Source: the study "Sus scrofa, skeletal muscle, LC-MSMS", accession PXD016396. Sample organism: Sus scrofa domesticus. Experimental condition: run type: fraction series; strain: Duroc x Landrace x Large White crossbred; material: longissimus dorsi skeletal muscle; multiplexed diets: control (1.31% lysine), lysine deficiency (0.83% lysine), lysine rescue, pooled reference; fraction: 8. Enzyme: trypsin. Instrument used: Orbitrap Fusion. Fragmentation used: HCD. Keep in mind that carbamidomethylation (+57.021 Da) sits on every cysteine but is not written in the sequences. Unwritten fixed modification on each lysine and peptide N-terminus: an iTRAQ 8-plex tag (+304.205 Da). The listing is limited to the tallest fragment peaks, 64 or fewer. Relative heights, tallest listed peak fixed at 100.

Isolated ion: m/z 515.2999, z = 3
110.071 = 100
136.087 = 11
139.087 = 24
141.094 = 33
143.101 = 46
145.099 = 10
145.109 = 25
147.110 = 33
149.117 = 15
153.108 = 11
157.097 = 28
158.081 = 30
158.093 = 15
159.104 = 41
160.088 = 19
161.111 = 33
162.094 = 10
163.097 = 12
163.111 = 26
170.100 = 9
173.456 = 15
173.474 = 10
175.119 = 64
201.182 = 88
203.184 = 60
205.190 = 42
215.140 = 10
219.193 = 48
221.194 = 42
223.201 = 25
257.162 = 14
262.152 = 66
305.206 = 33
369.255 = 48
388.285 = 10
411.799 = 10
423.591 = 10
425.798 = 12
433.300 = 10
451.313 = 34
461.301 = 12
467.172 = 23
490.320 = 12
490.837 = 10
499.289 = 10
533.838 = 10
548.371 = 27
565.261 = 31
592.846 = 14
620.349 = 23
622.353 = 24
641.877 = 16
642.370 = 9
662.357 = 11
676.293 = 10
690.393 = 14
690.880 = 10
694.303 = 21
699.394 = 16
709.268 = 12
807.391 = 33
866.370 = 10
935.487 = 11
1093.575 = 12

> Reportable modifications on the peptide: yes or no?
No, none to report.

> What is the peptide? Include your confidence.
1. KLESSESR (98%)

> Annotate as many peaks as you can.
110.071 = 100 [unassigned]
136.087 = 11 [unassigned]
139.087 = 24 [unassigned]
141.094 = 33 [unassigned]
143.101 = 46 [unassigned]
145.099 = 10 [unassigned]
145.109 = 25 [unassigned]
147.110 = 33 [unassigned]
149.117 = 15 [unassigned]
153.108 = 11 [unassigned]
157.097 = 28 [unassigned]
158.081 = 30 [unassigned]
158.093 = 15 [y1-NH3]
159.104 = 41 [unassigned]
160.088 = 19 [unassigned]
161.111 = 33 [unassigned]
162.094 = 10 [unassigned]
163.097 = 12 [unassigned]
163.111 = 26 [unassigned]
170.100 = 9 [unassigned]
173.456 = 15 [unassigned]
173.474 = 10 [unassigned]
175.119 = 64 [y1]
201.182 = 88 [unassigned]
203.184 = 60 [unassigned]
205.190 = 42 [unassigned]
215.140 = 10 [unassigned]
219.193 = 48 [unassigned]
221.194 = 42 [unassigned]
223.201 = 25 [unassigned]
257.162 = 14 [unassigned]
262.152 = 66 [y2]
305.206 = 33 [unassigned]
369.255 = 48 [b1++]
388.285 = 10 [unassigned]
411.799 = 10 [unassigned]
423.591 = 10 [unassigned]
425.798 = 12 [b2++]
433.300 = 10 [unassigned]
451.313 = 34 [unassigned]
461.301 = 12 [unassigned]
467.172 = 23 [unassigned]
490.320 = 12 [b3++]
490.837 = 10 [unassigned]
499.289 = 10 [unassigned]
533.838 = 10 [b4++]
548.371 = 27 [unassigned]
565.261 = 31 [y5]
592.846 = 14 [unassigned]
620.349 = 23 [unassigned]
622.353 = 24 [unassigned]
641.877 = 16 [b6++]
642.370 = 9 [unassigned]
662.357 = 11 [unassigned]
676.293 = 10 [y6-H2O]
690.393 = 14 [unassigned]
690.880 = 10 [unassigned]
694.303 = 21 [y6]
699.394 = 16 [unassigned]
709.268 = 12 [unassigned]
807.391 = 33 [y7]
866.370 = 10 [unassigned]
935.487 = 11 [unassigned]
1093.575 = 12 [unassigned]

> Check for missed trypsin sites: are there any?
1, after K1.

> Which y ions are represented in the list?
y1, y2, y5, y6 and y7.